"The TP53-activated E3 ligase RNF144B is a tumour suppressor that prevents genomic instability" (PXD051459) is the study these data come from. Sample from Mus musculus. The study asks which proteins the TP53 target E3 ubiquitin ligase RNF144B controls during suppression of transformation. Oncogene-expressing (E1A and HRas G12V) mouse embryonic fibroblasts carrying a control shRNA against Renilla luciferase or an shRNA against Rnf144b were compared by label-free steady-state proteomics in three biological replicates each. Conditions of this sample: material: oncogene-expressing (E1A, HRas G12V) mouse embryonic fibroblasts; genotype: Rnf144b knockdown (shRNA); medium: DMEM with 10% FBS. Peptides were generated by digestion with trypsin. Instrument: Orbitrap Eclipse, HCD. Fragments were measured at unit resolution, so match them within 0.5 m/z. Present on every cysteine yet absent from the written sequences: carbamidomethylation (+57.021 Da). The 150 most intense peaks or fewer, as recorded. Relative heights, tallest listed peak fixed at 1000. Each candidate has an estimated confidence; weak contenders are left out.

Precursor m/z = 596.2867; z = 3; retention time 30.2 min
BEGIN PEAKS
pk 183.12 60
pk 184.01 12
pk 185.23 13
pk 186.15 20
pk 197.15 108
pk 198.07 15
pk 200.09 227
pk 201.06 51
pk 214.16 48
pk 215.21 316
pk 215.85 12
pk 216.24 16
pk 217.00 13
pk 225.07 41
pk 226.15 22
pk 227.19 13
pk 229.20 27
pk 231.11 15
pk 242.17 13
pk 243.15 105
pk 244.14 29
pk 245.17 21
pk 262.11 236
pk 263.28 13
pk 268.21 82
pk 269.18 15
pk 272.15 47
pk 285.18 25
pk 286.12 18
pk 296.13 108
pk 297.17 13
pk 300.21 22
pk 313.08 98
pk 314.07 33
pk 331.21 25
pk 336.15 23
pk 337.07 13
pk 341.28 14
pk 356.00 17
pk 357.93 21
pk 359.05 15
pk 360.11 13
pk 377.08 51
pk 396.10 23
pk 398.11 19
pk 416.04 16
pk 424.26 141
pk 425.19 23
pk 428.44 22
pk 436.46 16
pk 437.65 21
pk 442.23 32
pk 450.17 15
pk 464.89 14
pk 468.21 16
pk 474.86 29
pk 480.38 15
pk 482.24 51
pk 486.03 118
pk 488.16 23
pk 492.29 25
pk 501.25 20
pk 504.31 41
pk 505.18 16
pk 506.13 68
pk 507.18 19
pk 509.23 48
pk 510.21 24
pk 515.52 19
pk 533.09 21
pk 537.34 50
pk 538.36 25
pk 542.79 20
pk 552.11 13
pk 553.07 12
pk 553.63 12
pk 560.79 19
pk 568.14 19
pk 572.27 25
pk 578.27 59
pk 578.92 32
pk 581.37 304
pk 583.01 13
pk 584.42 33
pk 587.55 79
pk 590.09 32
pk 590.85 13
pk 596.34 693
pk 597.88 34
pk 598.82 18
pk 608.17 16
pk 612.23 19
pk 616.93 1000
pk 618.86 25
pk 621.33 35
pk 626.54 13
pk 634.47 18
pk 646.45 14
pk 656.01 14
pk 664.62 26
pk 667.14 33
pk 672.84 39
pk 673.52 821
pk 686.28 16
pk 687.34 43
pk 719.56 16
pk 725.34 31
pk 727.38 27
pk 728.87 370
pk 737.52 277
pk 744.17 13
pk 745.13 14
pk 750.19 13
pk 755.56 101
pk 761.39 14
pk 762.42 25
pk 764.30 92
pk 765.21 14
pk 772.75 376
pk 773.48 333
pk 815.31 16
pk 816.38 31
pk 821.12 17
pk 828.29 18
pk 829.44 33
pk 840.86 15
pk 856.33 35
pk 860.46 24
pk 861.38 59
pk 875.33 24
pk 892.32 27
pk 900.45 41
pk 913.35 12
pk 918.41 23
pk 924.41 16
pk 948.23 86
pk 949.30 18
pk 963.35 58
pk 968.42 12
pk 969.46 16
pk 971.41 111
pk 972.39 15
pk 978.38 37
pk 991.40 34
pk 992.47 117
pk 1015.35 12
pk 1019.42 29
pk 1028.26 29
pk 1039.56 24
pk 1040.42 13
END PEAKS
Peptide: ELAQIAGRPTEDEDDK, confident, 99%
Mods: none; Molecular formula: C73H119N21O31; Theoretical neutral mass: 1785.8381 Da; Precursor error: +0.1 ppm; Matched intensity: 45%; Protein's organism: Mus musculus; Observed mass: 1785.838 Da; Stretches of unproven order: E1-L2, G7-R8, P9-E11, D15-K16
Assignments: 215.21 a2+, 243.15 b2+, 262.11 y2+, 296.13 b3-H2O+, 377.08 y3+, 424.26 b4-H2O+, 442.23 b4+, 486.03 y13-H2O+++, 488.16 y4-H2O+, 506.13 y4+, 507.18 y4+ 13C, 581.37 y10++, 616.93 y11++, 621.33 y5+, 673.52 y12++, 737.52 y13++, 764.30 y14-NH3++ or y14-H2O++, 772.75 y14++, 948.23 y8+, 949.30 y8+ 13C